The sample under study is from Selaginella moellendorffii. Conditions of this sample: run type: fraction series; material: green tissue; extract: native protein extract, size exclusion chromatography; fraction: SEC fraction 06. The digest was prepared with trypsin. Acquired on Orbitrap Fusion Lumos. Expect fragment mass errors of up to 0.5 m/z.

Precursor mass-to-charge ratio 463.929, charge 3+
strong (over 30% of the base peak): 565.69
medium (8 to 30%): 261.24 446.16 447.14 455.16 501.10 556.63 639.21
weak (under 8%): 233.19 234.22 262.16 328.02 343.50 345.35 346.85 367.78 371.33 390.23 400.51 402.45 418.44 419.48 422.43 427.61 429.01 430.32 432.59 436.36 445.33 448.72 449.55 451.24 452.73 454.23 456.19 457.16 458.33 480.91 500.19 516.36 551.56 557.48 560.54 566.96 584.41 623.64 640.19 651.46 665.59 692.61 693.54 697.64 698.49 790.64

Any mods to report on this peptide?
Modifications to report: none.

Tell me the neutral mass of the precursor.
1388.765 Da, which is the difference m/z − 1.00728 multiplied by 3.

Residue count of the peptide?
It has 12 residues.

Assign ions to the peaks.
{"565.69": "y10++", "501.10": "y9++", "639.21": "y11++", "556.63": "y10-H2O++ or y10-NH3++", "261.24": "b2", "233.19": "a2", "430.32": "y4"}

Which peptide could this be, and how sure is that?
LFEAEKLEAALR
Confidence in the match: 99%

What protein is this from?
Dolichyl-diphosphooligosaccharide--protein glycosyltransferase subunit 1 (SELMODRAFT_186434, D8T8K0), residues 492 to 503 (not unique: other genes encoding it, 1).

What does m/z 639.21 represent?
Ion: y11++. m/z: 639.21. Corresponds to the last 11 residues (FEAEKLEAALR), charge 2+.

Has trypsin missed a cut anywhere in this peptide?
1, C-terminal to K6.